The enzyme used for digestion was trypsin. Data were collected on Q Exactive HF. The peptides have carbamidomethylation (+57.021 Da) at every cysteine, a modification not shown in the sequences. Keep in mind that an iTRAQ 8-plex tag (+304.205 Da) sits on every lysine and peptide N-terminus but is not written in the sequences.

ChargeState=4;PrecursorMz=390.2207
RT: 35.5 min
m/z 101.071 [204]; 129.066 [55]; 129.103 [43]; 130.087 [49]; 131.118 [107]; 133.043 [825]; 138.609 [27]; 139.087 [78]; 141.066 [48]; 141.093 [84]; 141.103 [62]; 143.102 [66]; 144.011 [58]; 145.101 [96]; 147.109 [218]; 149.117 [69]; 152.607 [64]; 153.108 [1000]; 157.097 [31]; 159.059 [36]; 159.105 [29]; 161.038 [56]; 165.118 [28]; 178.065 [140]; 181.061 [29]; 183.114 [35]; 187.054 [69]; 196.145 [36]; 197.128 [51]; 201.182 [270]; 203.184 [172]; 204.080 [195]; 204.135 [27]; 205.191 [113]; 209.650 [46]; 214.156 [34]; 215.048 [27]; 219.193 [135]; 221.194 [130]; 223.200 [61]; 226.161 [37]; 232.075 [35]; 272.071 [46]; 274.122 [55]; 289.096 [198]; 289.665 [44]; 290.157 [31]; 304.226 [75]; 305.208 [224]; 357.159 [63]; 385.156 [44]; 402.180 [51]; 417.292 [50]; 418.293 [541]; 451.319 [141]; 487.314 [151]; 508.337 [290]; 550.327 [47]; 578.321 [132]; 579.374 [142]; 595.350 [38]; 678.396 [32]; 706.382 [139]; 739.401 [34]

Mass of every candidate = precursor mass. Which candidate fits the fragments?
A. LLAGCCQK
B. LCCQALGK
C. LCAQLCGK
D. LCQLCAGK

Option: D; peptide: LCQLCAGK.

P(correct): 0.99
Peak identities: 101.071 = immonium Q | 133.043 = immonium C(cam) | 226.161 = y1^2+ | 289.096 = CAG internal | 305.208 = cleaved tag | 402.180 = CQL internal | 418.293 = b1 | 451.319 = y1 | 508.337 = y2 | 550.327 = a2 | 578.321 = b2 | 579.374 = y3 | 678.396 = a3 | 706.382 = b3 | 739.401 = y4